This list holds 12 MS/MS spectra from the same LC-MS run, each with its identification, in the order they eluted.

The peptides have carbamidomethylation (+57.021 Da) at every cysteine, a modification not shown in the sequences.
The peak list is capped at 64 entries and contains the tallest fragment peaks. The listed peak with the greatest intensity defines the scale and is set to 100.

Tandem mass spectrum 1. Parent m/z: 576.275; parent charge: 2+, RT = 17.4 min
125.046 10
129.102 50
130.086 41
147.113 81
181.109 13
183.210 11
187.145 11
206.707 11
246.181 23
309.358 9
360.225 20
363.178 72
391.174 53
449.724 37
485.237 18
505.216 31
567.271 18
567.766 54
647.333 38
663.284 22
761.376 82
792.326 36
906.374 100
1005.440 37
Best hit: (pyro)-QAAHNASENVK
Chance of being right: 99%
Fragment annotation: 906.37 is b9, 761.38 is y7, 147.11 is y1, 363.18 is a4, 567.77 is precursor-NH3^2+, 391.17 is b4, 129.10 is y1-H2O, 130.09 is y1-NH3, 647.33 is y6, 1005.44 is b10, 449.72 is y8^2+, 792.33 is b8, 505.22 is b5, 246.18 is y2, 663.28 is b7, 360.23 is y3, 567.27 is precursor-H2O^2+, 485.24 is y9^2+

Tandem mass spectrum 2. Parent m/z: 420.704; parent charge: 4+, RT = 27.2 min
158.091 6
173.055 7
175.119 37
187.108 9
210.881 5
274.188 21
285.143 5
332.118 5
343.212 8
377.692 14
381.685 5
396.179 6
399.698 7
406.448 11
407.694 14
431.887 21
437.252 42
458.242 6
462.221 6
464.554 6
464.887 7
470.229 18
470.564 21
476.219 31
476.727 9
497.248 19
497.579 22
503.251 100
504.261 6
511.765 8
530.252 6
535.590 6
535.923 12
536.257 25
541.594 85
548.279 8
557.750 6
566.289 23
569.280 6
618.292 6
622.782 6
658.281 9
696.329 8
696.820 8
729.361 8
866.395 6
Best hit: GDVDRDRHYEYVR
Chance of being right: 99%
Fragment annotation: 503.25 is y11^3+, 541.59 is y12^3+, 437.25 is y3, 175.12 is y1, 476.22 is b8^2+, 566.29 is y4, 470.56 is y10^3+ M+1, 431.89 is y9^3+, 274.19 is y2, 470.23 is y10^3+, 407.69 is b7^2+, 377.69 is y11^4+, 406.45 is y12^4+, 658.28 is b6, 511.77 is y7^2+, 729.36 is y5, 696.33 is y10-NH3^2+, 548.28 is y4-H2O, 173.06 is b2, 557.75 is b9^2+, 569.28 is y8^2+, 158.09 is y1-NH3

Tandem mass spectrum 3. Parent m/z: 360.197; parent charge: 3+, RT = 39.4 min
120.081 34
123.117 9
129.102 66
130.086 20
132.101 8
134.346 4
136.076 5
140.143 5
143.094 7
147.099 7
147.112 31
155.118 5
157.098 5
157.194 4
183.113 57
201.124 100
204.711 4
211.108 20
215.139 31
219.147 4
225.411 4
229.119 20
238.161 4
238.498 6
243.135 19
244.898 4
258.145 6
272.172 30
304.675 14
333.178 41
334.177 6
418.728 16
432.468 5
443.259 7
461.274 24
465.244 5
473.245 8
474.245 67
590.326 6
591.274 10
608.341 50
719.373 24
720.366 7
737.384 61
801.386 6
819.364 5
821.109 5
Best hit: IEVEFKGEK
Chance of being right: 99%
Fragment annotation: 201.12 is EV-CO internal, 474.25 is y8-H2O^2+, 129.10 is y1-H2O, 737.38 is y6, 608.34 is y5, 333.18 is y3, 120.08 is imm(F), 215.14 is a2, 147.11 is y1, 719.37 is y6-H2O, 461.27 is y4, 211.11 is EV-H2O internal, 130.09 is y1-NH3, 229.12 is EV internal, 243.14 is b2, 418.73 is y7^2+, 304.68 is y5^2+, 443.26 is y4-H2O, 590.33 is y5-H2O, 258.15 is y2-H2O

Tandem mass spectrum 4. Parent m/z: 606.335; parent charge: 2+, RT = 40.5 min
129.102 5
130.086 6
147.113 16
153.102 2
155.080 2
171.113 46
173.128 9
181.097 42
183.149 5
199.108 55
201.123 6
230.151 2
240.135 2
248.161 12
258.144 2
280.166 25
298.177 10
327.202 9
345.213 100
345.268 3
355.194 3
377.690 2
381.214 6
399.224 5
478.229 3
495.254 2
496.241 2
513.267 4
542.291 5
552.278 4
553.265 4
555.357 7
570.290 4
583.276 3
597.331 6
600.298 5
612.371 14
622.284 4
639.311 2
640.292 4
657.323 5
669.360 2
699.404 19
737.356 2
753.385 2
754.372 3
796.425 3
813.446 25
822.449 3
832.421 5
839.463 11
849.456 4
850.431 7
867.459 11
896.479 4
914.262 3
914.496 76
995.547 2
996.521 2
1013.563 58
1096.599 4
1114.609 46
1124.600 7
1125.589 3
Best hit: PTVTNSGPIPTK
Chance of being right: 99%
Fragment annotation: 345.21 is y3, 914.50 is y9, 1013.56 is y10, 199.11 is b2, 171.11 is a2, 1114.61 is y11, 181.10 is b2-H2O, 813.45 is y8, 280.17 is b3-H2O, 699.40 is y7, 147.11 is y1, 612.37 is y6, 248.16 is y2, 867.46 is b9, 839.46 is a9, 298.18 is b3, 173.13 is TV-CO internal, 327.20 is y3-H2O, 850.43 is b9-NH3, 597.33 is precursor-H2O^2+, 130.09 is y1-NH3, 201.12 is TV internal, 381.21 is b4-H2O, 129.10 is y1-H2O, 399.22 is b4, 657.32 is b7, 600.30 is b6, 896.48 is y9-H2O, 513.27 is b5, 1096.60 is y11-H2O, 640.29 is b7-NH3, 583.28 is b6-NH3, 796.43 is y8-NH3, 754.37 is b8, 230.15 is y2-H2O, 495.25 is b5-H2O, 995.55 is y10-H2O, 639.31 is b7-H2O, 496.24 is b5-NH3, 155.08 is GP internal

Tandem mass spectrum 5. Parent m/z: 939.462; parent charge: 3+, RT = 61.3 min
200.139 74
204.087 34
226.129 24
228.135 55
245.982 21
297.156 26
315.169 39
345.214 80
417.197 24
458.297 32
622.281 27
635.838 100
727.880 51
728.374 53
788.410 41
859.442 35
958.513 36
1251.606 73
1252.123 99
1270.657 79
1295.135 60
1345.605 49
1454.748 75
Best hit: QVSPPGAEHAATDTPSPSQVAQSDLPTK
Chance of being right: 90%
Fragment annotation: 635.84 is y12^2+, 345.21 is y3, 1270.66 is y12, 1454.75 is y14, 200.14 is a2, 1251.61 is y25^2+, 1295.14 is y26^2+, 228.14 is b2, 727.88 is y14^2+, 1345.61 is b14-NH3, 788.41 is y7, 315.17 is b3, 958.51 is y9, 859.44 is y8, 458.30 is y4, 622.28 is b13-H2O^2+, 297.16 is b3-H2O

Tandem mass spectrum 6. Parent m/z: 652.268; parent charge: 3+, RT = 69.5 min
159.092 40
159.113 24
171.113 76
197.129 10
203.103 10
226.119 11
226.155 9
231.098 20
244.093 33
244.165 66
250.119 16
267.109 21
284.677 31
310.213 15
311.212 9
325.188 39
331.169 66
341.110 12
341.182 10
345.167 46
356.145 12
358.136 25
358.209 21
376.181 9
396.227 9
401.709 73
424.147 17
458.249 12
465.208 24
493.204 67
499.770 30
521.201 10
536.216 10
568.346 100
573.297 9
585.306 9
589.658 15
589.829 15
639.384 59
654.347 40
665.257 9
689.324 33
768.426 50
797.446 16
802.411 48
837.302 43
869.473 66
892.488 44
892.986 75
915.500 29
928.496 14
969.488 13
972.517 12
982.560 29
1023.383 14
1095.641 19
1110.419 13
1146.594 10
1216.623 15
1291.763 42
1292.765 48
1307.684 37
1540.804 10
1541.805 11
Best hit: SVQGNVEMSWGDECGGDK
Chance of being right: 90%
Fragment annotation: 837.30 is y8, 159.09 is imm(W), 159.11 is a2, 1023.38 is y9, 1110.42 is y10, 536.22 is y5, 585.31 is b6, 665.26 is y6, 376.18 is y4

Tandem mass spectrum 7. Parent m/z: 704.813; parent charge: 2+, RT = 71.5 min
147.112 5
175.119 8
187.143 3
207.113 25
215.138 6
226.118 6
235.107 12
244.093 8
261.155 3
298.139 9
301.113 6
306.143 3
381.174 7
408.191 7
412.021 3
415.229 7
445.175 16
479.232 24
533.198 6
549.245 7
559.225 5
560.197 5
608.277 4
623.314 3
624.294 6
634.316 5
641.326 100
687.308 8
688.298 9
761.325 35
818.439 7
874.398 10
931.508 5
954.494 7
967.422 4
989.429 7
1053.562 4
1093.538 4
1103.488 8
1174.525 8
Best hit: SFANDLPDQMDR
Chance of being right: 99%
Fragment annotation: 761.33 is y6, 207.11 is a2, 235.11 is b2, 874.40 is y7, 1174.53 is y10, 1103.49 is y9, 175.12 is y1, 989.43 is y8, 549.25 is y4, 301.11 is AND internal, 306.14 is b3

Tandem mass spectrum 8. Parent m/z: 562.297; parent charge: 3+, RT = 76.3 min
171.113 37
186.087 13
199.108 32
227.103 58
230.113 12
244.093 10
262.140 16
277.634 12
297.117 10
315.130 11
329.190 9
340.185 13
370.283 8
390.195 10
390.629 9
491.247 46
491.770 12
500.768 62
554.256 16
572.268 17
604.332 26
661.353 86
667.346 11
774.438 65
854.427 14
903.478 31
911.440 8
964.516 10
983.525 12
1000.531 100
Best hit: VAEGQSLPELGLTQDK
Chance of being right: 99%
Fragment annotation: 1000.53 is y9, 661.35 is y6, 774.44 is y7, 500.77 is y9^2+, 227.10 is PE internal, 491.25 is y4, 171.11 is b2, 199.11 is PE-CO internal, 903.48 is y8, 604.33 is y5, 572.27 is b6, 554.26 is b6-H2O, 262.14 is y2, 340.19 is LPE internal, 186.09 is GQ internal, 230.11 is TQ internal, 667.35 is b7-H2O, 315.13 is EGQ internal, 390.20 is y3, 297.12 is EGQ-H2O internal, 244.09 is QD internal, 911.44 is b9

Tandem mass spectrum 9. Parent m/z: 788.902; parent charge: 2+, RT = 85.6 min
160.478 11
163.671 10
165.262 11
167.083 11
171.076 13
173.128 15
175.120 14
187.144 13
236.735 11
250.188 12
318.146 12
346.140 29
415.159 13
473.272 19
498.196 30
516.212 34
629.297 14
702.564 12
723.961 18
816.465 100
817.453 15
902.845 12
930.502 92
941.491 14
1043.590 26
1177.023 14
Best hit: (pyro)-QYASTINPTATASLR
Chance of being right: 90%
Fragment annotation: 816.47 is y8, 930.50 is y9, 516.21 is b5-H2O, 346.14 is b3, 1043.59 is y10, 175.12 is y1, 629.30 is b6-H2O, 415.16 is b4-H2O, 318.15 is a3

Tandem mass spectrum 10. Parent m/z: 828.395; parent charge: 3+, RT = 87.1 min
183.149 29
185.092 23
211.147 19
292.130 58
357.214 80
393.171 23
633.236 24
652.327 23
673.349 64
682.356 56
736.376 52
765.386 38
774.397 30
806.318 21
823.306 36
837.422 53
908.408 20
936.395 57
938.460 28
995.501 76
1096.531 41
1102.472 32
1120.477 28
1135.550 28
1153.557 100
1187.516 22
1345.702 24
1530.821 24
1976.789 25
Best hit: ETYQEGDLPSPLGTGTTGQGHPQL
Chance of being right: 90%
Fragment annotation: 1153.56 is y12, 357.21 is y3, 995.50 is y10, 673.35 is y14-H2O^2+, 292.13 is YQ internal, 936.40 is b8, 682.36 is y14^2+, 837.42 is y8, 736.38 is y7, 1096.53 is y11, 765.39 is y16-H2O^2+, 823.31 is b7, 1102.47 is b10-H2O, 774.40 is y16^2+, 1135.55 is y12-H2O, 938.46 is y9, 1120.48 is b10, 1345.70 is y14-H2O, 185.09 is PS internal

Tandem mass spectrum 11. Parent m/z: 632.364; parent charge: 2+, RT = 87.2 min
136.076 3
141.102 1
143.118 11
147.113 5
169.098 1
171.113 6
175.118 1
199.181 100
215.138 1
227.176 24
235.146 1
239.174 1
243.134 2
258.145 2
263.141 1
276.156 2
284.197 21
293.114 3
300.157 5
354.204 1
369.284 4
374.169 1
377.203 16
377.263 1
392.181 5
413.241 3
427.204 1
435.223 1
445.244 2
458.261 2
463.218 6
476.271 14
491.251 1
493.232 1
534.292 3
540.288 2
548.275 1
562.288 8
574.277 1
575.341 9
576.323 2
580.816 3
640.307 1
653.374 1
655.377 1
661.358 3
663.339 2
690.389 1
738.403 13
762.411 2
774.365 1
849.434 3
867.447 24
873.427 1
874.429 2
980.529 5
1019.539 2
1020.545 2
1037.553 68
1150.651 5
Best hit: LIGIEYVVTEK
Chance of being right: 99%
Fragment annotation: 199.18 is a2, 1037.55 is y9, 867.45 is y7, 227.18 is b2, 284.20 is b3, 377.20 is y3, 476.27 is y4, 738.40 is y6, 143.12 is IG-CO internal, 575.34 is y5, 171.11 is IG internal, 463.22 is GIEY internal, 300.16 is GIE internal, 980.53 is y8, 147.11 is y1, 392.18 is EYV internal, 293.11 is EY internal, 413.24 is IGIE internal, 849.43 is y7-H2O, 136.08 is imm(Y), 458.26 is y4-H2O, 276.16 is y2, 1020.55 is y9-H2O M+1, 243.13 is IE internal, 258.15 is y2-H2O, 1019.54 is y9-H2O, 491.25 is EYVV internal, 374.17 is EYV-H2O internal, 235.15 is YV-CO internal, 263.14 is YV internal, 215.14 is IE-CO internal

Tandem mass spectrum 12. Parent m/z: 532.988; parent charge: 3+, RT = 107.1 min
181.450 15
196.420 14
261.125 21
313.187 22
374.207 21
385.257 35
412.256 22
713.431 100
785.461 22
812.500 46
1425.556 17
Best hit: IQAVPYLVSQLPLR
Chance of being right: 90%
Fragment annotation: 713.43 is y6, 812.50 is y7, 385.26 is y3, 313.19 is b3, 412.26 is b4, 785.46 is b7, 374.21 is PYL internal, 261.13 is PY internal

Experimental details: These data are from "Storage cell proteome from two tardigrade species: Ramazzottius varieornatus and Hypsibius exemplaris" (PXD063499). Species in the dataset: Ramazzottius varieornatus and Hypsibius exemplaris. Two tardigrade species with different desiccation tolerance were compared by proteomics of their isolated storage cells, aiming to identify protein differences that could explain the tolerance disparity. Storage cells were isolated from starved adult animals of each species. Recorded for this sample: material: storage cells; treatment: starved 48 h. Enzyme used for proteolysis: trypsin. The instrument was Orbitrap Exploris 480, and the fragmentation method was HCD.